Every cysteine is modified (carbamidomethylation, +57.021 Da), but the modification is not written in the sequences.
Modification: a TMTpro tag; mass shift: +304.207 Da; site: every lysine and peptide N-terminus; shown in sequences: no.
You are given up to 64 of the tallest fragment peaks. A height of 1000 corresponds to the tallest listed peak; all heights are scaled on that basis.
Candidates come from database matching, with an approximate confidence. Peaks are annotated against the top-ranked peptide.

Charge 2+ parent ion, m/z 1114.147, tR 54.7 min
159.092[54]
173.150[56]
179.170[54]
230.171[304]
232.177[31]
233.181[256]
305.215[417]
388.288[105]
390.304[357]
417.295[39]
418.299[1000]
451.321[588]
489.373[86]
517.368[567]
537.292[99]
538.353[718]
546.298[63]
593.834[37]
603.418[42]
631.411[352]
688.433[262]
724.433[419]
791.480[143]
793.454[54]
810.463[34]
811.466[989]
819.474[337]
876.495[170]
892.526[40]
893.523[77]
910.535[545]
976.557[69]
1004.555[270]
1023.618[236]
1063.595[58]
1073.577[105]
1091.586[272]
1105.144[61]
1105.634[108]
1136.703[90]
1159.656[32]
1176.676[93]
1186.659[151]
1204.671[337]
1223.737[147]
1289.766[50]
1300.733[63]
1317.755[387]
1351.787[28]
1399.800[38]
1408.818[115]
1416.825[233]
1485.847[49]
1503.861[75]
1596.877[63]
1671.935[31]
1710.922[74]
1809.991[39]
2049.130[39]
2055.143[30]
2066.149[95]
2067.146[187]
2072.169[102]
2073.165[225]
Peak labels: 159.09 imm. W, 305.22 intact tag, 390.30 a1, 418.30 b1, 451.32 y1, 489.37 a2, 517.37 b2, 538.35 y2, 603.42 a3, 631.41 b3, 688.43 b4, 724.43 y3, 791.48 a5, 793.45 y4-H2O, 811.47 y4, 819.47 b5, 876.50 b6, 892.53 y5-H2O, 910.54 y5, 976.56 a7, 1004.56 b7, 1023.62 y6, 1063.60 a8, 1073.58 b8-H2O, 1091.59 b8, 1105.14 parent-H2O 2+, 1105.63 parent-NH3 2+, 1136.70 y7, 1176.68 a9, 1186.66 b9-H2O, 1204.67 b9, 1223.74 y8, 1289.77 a10, 1300.73 b10-NH3, 1317.76 b10, 1351.79 y9, 1399.80 b11-NH3, 1408.82 y10, 1416.83 b11, 1485.85 b12-H2O, 1503.86 b12, 1596.88 y12, 1671.94 b13-H2O, 1710.92 y13, 1809.99 y14
Plausible peptides: {"LVNGMGQSLIVSWSK": "confident, 99%"}
Modified residues: only the fixed ones | Formula: C88[13C]14H169N21[15N]4O27S | Calculated monoisotopic mass: 2226.2692 Da | Share of listed intensity explained: 85% | Bond coverage: 14 of 14 | Taxon: Homo sapiens | Neutral mass: 2226.279 Da | Order not fixed by the main ion series: none

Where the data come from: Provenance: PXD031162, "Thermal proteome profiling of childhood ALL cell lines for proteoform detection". The sample originates from Homo sapiens. Experimental condition: material: cells; health: childhood B cell precursor acute lymphoblastic leukemia; extract: soluble protein after heat treatment; fraction: 56. The protein sample was treated with trypsin for digestion. Acquisition: HCD on Q Exactive HF.